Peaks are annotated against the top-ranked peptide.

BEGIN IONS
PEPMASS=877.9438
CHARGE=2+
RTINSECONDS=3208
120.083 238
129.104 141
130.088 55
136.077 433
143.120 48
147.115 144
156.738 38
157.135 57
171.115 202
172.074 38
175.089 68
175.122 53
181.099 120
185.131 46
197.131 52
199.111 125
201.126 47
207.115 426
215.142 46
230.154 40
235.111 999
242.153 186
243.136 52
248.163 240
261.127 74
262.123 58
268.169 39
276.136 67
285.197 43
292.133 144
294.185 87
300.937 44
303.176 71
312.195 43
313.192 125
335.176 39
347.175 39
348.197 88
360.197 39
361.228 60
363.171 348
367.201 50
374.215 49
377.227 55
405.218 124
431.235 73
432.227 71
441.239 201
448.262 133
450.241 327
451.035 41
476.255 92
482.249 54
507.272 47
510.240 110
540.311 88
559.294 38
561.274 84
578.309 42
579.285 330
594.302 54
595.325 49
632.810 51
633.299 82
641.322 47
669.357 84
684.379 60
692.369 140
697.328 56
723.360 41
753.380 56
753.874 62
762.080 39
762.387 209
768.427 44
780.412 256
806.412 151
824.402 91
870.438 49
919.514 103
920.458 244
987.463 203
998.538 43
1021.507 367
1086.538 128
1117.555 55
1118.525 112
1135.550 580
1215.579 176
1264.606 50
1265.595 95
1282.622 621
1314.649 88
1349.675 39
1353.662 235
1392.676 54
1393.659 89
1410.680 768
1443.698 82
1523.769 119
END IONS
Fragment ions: Imm-F 120.083 | Imm-Y 136.077 | a(2) 171.115 | y(1) 175.122 | b(2)-H2O 181.099 | b(2) 199.111 | internal GAF 276.136 | b(3)-H2O 294.185 | b(3) 312.195 | internal SGAF 363.171 | b(4) 441.239 | y(5) 507.272 | b(5) 540.311 | y(6) 594.302 | b(6) 669.357 | y(7) 723.360 | b(7) 768.427 | y(8) 824.402 | y(9) 987.463 | y(10) 1086.538 | y(11) 1215.579 | y(12) 1314.649 | y(13) 1443.698 | b(14) 1523.769
Likeliest peptide: PTIEVEVYTESGAFGR
Confidence: high
Modified residues: none
Theoretical neutral mass: 1753.8523 Da
Matched intensity: 24%
Bond coverage: 12 of 15
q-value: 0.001
Precursor neutral mass: 1753.873 Da
Cleavage: one end was not made by the enzyme
Order taken from the database: P1-T2, G12-F14

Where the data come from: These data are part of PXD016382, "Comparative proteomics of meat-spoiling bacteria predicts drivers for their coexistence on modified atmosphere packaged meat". Sample details: material: bacterial cells; medium: meat simulation medium; time: exponential growth phase. Proteins were digested with trypsin. Fragmentation: HCD; instrument: Q Exactive HF-X.